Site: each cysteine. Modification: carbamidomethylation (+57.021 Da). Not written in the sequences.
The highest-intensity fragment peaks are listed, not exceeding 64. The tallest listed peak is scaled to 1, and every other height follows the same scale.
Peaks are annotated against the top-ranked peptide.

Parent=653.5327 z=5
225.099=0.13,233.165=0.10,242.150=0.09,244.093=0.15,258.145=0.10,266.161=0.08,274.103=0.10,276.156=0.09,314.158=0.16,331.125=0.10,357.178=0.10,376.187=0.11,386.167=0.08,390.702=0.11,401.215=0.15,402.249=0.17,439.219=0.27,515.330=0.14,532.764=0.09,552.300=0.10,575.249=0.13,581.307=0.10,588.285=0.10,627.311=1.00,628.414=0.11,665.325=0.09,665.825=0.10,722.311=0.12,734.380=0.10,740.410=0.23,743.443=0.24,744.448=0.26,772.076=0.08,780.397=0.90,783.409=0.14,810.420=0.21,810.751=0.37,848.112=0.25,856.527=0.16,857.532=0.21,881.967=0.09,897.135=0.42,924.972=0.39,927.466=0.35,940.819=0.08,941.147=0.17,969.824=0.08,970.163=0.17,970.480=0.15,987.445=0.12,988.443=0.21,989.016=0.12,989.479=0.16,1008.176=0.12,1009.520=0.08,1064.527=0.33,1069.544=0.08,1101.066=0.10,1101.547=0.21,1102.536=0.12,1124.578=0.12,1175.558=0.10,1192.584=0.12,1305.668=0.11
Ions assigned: y6 at 780.397, y22^3+ at 897.135, y15^2+ at 924.972, y20^3+ isotope at 810.751, y7 at 927.466, y8 at 1064.527, y3 at 439.219, y21^3+ at 848.112, y20^3+ at 810.420, y24^3+ isotope at 970.163, y23^3+ isotope at 941.147, internal GAD at 244.093, y12^2+ at 783.409, internal SH at 225.099, b6 at 575.249, y25^3+ at 1008.176, y9 at 1192.584, y16^2+ at 989.016, internal FLD at 376.187, y10 at 1305.668, y6^2+ at 390.702, b4 at 357.178, y2-H2O at 258.145, internal GADS at 331.125, y18^2+ at 1101.066, y18^3+ at 734.380, y9-NH3 at 1175.558, y9-NH3^2+ at 588.285, internal ADS at 274.103, y4 at 552.300, y8^2+ at 532.764, b3 at 242.150, y2 at 276.156, y24^3+ at 969.824, internal HK at 266.161, y19^3+ at 772.076, y23^3+ at 940.819
First choice: LGADSMFLDISHKPADFIIQHFPMIYEK
Confidence: very high
Formula: C152H227N35O41S2
Precursor error: +2.3 ppm
Intensity explained: 58%
Cleavages seen: 19 of 27
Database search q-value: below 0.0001
Species: Photorhabdus laumondii
Residues whose order the peaks leave open: L1-A3, S11-H12, P14-D16, F17-I18, P23-M24, E27-K28

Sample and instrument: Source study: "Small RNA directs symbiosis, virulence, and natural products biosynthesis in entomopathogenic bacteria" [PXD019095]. Source species: Photorhabdus laumondii. Peptides were produced with trypsin as the protease. Instrument for these spectra: Q Exactive.